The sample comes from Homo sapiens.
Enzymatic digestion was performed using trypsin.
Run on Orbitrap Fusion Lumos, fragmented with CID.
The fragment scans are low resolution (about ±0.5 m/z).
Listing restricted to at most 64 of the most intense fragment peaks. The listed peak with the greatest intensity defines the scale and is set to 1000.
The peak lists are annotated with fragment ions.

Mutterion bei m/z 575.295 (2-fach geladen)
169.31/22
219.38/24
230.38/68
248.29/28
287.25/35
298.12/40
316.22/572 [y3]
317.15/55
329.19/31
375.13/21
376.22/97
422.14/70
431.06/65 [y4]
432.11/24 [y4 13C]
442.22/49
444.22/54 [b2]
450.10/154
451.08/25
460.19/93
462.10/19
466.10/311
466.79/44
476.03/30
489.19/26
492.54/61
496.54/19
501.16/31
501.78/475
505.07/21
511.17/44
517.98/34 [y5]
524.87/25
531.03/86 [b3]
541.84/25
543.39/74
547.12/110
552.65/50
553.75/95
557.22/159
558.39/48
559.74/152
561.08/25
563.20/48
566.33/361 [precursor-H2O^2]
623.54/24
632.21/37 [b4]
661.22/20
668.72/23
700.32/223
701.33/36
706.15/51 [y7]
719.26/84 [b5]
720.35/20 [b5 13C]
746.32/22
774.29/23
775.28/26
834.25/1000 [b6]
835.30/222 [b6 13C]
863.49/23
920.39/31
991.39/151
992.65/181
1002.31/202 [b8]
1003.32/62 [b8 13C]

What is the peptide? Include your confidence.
{"(+229.16)-TISTSDPAE": "confident, 99%"}